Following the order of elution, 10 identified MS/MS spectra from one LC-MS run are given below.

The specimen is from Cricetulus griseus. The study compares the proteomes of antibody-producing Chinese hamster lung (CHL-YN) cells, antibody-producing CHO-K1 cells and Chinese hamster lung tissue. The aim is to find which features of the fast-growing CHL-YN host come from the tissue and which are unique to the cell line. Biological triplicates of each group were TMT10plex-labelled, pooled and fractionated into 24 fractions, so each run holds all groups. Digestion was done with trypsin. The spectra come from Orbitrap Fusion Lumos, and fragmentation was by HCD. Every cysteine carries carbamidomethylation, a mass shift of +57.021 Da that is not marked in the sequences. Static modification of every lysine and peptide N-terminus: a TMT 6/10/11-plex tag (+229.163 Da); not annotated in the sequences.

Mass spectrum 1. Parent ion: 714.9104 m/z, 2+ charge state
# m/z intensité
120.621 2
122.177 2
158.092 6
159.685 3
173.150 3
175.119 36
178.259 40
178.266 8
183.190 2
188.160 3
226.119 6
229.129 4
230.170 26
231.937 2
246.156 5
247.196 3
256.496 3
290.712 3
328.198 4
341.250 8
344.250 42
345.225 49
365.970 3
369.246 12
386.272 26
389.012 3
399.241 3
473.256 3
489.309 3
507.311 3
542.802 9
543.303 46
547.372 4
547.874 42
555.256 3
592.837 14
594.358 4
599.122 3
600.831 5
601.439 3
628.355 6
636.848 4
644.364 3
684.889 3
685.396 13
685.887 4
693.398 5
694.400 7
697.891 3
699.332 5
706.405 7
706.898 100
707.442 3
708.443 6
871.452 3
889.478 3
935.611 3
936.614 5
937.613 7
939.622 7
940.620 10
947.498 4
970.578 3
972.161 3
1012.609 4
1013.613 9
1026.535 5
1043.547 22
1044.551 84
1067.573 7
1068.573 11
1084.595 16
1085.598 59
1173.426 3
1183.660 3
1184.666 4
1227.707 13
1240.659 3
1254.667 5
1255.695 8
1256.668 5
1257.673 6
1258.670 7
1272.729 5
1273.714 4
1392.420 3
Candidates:
- RPGAISTGDVAR - fairly confident
Labelled peaks: 158.092 -> y1-17, 175.119 -> y1, 226.119 -> int. PGA, 229.129 -> y2-17, 230.170 -> cleaved tag, 246.156 -> y2, 328.198 -> y3-17, 345.225 -> y3, 386.272 -> b1, 542.802 -> b9^2, 594.358 -> b4-17, 707.442 -> b5-17, 889.478 -> y9, 1043.547 -> y11, 1067.573 -> b9-17, 1084.595 -> b9, 1183.660 -> b10, 1184.666 -> b10 13C

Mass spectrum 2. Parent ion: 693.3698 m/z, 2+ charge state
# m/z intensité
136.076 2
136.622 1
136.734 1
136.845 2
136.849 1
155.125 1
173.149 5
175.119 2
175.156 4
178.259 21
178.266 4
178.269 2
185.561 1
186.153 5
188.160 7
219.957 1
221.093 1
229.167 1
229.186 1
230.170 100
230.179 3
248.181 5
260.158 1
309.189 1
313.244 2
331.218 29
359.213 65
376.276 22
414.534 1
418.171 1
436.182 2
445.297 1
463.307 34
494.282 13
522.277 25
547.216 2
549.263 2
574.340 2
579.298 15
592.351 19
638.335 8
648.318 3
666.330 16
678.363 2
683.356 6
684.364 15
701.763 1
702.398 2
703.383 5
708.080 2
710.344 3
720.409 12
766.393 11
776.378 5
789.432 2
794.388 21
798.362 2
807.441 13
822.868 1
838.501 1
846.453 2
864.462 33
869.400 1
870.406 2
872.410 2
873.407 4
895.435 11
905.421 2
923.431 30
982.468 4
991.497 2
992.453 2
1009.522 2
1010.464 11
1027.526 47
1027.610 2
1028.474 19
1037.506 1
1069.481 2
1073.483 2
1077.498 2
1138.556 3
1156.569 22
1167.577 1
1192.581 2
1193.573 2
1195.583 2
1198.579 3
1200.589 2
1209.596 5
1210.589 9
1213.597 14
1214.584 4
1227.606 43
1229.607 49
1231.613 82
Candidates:
- EYGSQESK - confident
Labelled peaks: 136.076 -> imm Y, 221.093 -> int. YG, 230.170 -> cleaved tag, 331.218 -> a1, 359.213 -> b1, 376.276 -> y1, 436.182 -> int. YGSQ, 445.297 -> y2-18, 463.307 -> y2, 494.282 -> a2, 522.277 -> b2, 574.340 -> y3-18, 579.298 -> b3, 592.351 -> y3, 638.335 -> a4, 648.318 -> b4-18, 666.330 -> b4, 684.364 -> precursor-18^2, 702.398 -> y4-18, 703.383 -> y4-17, 720.409 -> y4, 766.393 -> a5, 776.378 -> b5-18, 789.432 -> y5-18, 794.388 -> b5, 807.441 -> y5, 846.453 -> y6-18, 864.462 -> y6, 895.435 -> a6, 905.421 -> b6-18, 923.431 -> b6, 982.468 -> a7, 992.453 -> b7-18, 1009.522 -> y7-18, 1010.464 -> b7, 1027.526 -> y7

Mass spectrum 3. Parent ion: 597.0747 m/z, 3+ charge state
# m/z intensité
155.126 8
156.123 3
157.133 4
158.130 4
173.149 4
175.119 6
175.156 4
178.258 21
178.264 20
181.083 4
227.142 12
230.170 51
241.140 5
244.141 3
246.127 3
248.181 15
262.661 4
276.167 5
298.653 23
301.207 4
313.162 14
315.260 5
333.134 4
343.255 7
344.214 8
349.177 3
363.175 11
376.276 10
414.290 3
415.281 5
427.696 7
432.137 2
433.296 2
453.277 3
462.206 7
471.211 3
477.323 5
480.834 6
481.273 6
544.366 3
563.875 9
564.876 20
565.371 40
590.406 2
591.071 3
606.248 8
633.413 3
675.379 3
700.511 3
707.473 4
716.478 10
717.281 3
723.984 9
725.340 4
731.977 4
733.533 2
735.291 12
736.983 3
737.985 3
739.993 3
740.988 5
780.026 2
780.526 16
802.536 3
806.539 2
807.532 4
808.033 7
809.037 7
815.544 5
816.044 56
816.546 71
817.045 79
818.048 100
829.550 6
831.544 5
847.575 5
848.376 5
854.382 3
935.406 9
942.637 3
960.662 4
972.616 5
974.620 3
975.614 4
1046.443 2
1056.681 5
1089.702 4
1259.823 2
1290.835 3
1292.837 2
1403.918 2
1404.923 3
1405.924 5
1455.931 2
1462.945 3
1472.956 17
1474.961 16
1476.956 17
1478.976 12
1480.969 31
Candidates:
- IKELNKK - fairly confident
Labelled peaks: 230.170 -> cleaved tag, 315.260 -> a1, 343.255 -> b1, 376.276 -> y1, 415.281 -> b3^2, 480.834 -> y4^2, 591.071 -> precursor-18^3, 700.511 -> b2, 707.473 -> b6^2, 723.984 -> y6^2, 733.533 -> y2, 829.550 -> b3, 847.575 -> y3, 942.637 -> b4, 960.662 -> y4, 1056.681 -> b5, 1089.702 -> y5

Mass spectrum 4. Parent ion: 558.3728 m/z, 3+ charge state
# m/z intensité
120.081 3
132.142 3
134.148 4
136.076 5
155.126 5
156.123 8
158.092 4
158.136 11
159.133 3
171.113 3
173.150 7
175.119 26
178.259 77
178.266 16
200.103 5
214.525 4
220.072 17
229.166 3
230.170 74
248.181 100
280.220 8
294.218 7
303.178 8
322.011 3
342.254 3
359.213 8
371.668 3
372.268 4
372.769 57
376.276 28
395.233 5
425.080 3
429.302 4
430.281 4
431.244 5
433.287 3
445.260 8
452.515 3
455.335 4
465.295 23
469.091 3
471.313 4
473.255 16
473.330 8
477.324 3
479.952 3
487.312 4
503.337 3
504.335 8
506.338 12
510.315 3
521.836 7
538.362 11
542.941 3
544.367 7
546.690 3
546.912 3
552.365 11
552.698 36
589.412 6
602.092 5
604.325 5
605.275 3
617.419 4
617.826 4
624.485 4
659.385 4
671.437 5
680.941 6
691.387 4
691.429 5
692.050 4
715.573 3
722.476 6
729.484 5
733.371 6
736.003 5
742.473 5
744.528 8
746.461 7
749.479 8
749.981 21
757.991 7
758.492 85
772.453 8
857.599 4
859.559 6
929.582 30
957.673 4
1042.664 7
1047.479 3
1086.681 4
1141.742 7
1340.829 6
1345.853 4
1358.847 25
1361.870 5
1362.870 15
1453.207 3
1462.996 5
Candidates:
- KLNDLVKR - confident
Labelled peaks: 158.092 -> y1-17, 175.119 -> y1, 230.170 -> cleaved tag, 294.218 -> b1^2, 372.769 -> y4^2, 430.281 -> y5^2, 465.295 -> b4^2, 521.836 -> b5^2, 552.365 -> precursor-18^3, 552.698 -> precursor-17^3, 744.528 -> y4, 859.559 -> y5, 929.582 -> b4, 1042.664 -> b5, 1086.681 -> y7, 1141.742 -> b6

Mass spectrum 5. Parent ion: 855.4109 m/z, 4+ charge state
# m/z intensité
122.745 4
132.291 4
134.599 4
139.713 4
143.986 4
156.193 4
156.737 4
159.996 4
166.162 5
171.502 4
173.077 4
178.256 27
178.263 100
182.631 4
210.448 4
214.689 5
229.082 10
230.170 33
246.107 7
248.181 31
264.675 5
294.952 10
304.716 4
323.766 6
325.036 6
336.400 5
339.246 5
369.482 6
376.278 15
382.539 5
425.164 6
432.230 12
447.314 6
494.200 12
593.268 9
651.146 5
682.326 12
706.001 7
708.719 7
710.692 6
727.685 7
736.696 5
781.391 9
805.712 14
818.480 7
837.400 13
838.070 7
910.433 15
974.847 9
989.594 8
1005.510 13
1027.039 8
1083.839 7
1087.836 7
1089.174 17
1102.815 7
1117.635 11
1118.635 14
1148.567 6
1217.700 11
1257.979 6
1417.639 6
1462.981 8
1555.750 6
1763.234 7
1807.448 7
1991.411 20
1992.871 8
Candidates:
- SDSYVELSEYRDQHFRGDNEEQEK - fairly confident
Labelled peaks: 230.170 -> cleaved tag, 376.278 -> y1, 432.230 -> b2, 682.326 -> b4, 781.391 -> b5, 837.400 -> b12^2, 910.433 -> b6, 1005.510 -> y6

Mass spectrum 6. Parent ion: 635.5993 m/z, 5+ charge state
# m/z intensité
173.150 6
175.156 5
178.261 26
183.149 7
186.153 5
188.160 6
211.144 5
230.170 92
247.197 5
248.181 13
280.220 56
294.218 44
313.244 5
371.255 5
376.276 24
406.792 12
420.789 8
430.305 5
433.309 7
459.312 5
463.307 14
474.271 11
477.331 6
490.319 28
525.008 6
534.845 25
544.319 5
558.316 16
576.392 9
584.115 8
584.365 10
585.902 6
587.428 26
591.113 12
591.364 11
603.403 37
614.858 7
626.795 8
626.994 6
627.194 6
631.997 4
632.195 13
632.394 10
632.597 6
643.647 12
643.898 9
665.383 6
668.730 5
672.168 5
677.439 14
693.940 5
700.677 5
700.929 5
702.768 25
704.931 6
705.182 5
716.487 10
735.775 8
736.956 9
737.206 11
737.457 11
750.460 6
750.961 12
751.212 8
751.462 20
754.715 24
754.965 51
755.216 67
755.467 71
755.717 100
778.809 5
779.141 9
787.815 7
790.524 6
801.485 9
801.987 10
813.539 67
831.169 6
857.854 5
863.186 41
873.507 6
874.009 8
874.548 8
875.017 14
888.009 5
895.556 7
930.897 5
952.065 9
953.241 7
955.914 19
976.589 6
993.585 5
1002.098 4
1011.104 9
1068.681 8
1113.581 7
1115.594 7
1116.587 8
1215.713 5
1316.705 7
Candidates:
- KPGVIDKFTNDTKPIINK - confident
Labelled peaks: 230.170 -> cleaved tag, 294.218 -> b1^2, 371.255 -> b3^2, 376.276 -> y1, 420.789 -> b4^2, 477.331 -> b5^2, 490.319 -> y2, 525.008 -> b8^3, 534.845 -> b6^2, 585.902 -> y6^2, 587.428 -> b1, 603.403 -> y3, 631.997 -> precursor-18^5, 632.195 -> precursor-17^5, 632.394 -> precursor-17^5 13C, 632.597 -> precursor-17^5 13C2, 668.730 -> b12^3, 693.940 -> y8^2, 702.768 -> y12^3, 716.487 -> y4, 750.961 -> y9^2, 751.462 -> y9^2 13C, 778.809 -> y14^3, 779.141 -> y14^3 13C, 787.815 -> b13^3, 801.485 -> y10^2, 801.987 -> y10^2 13C, 813.539 -> y5, 857.854 -> b15^3, 863.186 -> y17^3, 875.017 -> y11^2, 895.556 -> b16^3, 952.065 -> b11^2, 993.585 -> b12-18^2, 1068.681 -> b6

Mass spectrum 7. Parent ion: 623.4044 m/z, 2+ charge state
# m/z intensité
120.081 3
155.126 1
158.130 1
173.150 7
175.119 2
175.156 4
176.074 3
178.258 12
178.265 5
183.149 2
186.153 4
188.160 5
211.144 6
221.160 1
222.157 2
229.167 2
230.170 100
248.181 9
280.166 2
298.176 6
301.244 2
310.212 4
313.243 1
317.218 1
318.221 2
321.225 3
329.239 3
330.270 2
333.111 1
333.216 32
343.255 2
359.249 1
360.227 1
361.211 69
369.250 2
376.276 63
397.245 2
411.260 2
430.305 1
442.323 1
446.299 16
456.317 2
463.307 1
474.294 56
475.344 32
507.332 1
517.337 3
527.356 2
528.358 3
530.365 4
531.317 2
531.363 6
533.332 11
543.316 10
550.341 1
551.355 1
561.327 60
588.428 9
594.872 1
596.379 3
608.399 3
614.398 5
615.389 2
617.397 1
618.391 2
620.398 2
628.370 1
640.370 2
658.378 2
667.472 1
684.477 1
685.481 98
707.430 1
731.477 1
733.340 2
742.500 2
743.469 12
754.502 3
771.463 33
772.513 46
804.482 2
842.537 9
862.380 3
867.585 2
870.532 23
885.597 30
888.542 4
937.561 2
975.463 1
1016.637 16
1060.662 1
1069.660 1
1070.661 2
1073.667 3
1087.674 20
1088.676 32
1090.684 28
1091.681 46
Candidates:
- MLSPLVK - confident
Labelled peaks: 183.149 -> int. PL-28, 211.144 -> int. PL, 230.170 -> cleaved tag, 280.166 -> int. LSP-18, 298.176 -> int. LSP, 310.212 -> int. PLV, 333.216 -> a1, 359.249 -> y1-17, 361.211 -> b1, 376.276 -> y1, 397.245 -> int. SPLV, 411.260 -> int. LSPL, 446.299 -> a2, 474.294 -> b2, 475.344 -> y2, 533.332 -> a3, 543.316 -> b3-18, 561.327 -> b3, 588.428 -> y3, 614.398 -> precursor-18^2, 640.370 -> b4-18, 658.378 -> b4, 667.472 -> y4-18, 685.481 -> y4, 743.469 -> a5, 754.502 -> y5-18, 771.463 -> b5, 772.513 -> y5, 842.537 -> a6, 867.585 -> y6-18, 870.532 -> b6, 885.597 -> y6

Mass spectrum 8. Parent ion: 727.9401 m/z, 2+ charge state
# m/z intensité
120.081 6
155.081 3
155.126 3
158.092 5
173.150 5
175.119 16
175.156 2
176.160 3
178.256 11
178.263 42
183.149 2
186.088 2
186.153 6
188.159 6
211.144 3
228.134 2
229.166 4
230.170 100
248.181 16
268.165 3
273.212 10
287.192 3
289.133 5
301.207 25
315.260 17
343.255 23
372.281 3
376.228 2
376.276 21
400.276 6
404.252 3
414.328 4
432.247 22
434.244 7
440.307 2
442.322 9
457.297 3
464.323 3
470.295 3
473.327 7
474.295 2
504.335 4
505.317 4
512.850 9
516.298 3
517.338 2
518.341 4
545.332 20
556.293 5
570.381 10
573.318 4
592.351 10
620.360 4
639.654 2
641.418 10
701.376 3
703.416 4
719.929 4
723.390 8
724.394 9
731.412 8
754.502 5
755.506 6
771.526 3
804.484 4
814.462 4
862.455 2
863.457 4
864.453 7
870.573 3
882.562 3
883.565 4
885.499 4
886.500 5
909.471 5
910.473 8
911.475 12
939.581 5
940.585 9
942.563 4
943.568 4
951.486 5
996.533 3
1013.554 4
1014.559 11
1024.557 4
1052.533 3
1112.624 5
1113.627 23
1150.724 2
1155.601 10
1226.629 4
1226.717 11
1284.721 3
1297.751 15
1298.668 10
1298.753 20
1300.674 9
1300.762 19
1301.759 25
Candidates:
- LVQALQGPLMR - confident
Labelled peaks: 158.092 -> y1-17, 175.119 -> y1, 230.170 -> cleaved tag, 289.133 -> y2-17, 315.260 -> a1, 343.255 -> b1, 414.328 -> a2, 442.322 -> b2, 516.298 -> y4, 556.293 -> y5-17, 570.381 -> b3, 573.318 -> y5, 641.418 -> b4, 701.376 -> y6, 754.502 -> b5, 814.462 -> y7, 882.562 -> b6, 885.499 -> y8, 939.581 -> b7, 996.533 -> y9-17, 1013.554 -> y9, 1112.624 -> y10
Another precursor seems to contribute: AMLWMSEK, 2+, precursor 727.40. Ions: 376.276 -> y1, 432.247 -> b2, 505.317 -> y2, 545.332 -> b3, 592.351 -> y3, 723.390 -> y4, 731.412 -> b4, 862.455 -> b5, 909.471 -> y5

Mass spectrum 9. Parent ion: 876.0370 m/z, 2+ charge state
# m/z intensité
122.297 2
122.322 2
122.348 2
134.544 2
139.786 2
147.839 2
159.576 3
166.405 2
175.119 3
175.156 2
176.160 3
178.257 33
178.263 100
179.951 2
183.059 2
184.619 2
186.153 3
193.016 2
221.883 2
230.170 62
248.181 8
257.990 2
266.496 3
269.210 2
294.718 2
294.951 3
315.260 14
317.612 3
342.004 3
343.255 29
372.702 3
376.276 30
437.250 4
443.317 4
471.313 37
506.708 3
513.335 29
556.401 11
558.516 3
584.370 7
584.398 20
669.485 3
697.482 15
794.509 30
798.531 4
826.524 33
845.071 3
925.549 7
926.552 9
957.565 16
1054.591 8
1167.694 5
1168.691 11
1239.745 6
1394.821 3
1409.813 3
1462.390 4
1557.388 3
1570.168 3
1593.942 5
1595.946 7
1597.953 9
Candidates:
- LQILEMPLAHK - confident
Labelled peaks: 230.170 -> cleaved tag, 315.260 -> a1, 343.255 -> b1, 376.276 -> y1, 443.317 -> a2, 471.313 -> b2, 513.335 -> y2, 556.401 -> a3, 584.370 -> y3, 584.398 -> b3, 669.485 -> a4, 697.482 -> b4, 794.509 -> y5, 798.531 -> a5, 826.524 -> b5, 925.549 -> y6, 957.565 -> b6, 1054.591 -> y7, 1167.694 -> b8

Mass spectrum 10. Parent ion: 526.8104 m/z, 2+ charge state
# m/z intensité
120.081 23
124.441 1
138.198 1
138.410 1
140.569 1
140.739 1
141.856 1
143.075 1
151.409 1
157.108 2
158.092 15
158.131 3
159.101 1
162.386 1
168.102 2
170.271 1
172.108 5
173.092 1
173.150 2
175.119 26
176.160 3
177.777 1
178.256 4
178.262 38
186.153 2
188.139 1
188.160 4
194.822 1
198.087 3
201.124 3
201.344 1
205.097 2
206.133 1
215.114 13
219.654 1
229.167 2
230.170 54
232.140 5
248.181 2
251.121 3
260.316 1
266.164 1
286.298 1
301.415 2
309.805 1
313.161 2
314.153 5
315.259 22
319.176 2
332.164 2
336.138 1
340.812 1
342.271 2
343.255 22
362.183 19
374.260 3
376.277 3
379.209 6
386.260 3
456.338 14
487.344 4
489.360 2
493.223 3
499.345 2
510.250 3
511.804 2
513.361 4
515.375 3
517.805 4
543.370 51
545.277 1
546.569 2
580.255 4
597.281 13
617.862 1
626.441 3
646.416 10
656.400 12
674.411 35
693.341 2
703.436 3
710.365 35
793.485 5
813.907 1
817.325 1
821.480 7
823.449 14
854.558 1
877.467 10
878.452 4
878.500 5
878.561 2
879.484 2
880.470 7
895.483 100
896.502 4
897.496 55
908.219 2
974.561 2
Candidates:
- ILSMFGR - confident
Labelled peaks: 120.081 -> imm F, 157.108 -> y1-18, 158.092 -> y1-17, 175.119 -> y1, 201.124 -> int. LS, 205.097 -> int. FG, 215.114 -> y2-17, 230.170 -> cleaved tag, 232.140 -> y2, 314.153 -> int. LSM-18, 315.259 -> a1, 332.164 -> int. LSM, 336.138 -> int. MFG, 343.255 -> b1, 362.183 -> y3-17, 379.209 -> y3, 456.338 -> b2, 493.223 -> y4-17, 510.250 -> y4, 515.375 -> a3, 517.805 -> precursor-18^2, 543.370 -> b3, 580.255 -> y5-17, 597.281 -> y5, 646.416 -> a4, 656.400 -> b4-18, 674.411 -> b4, 693.341 -> y6-17, 710.365 -> y6, 793.485 -> a5, 821.480 -> b5, 878.500 -> b6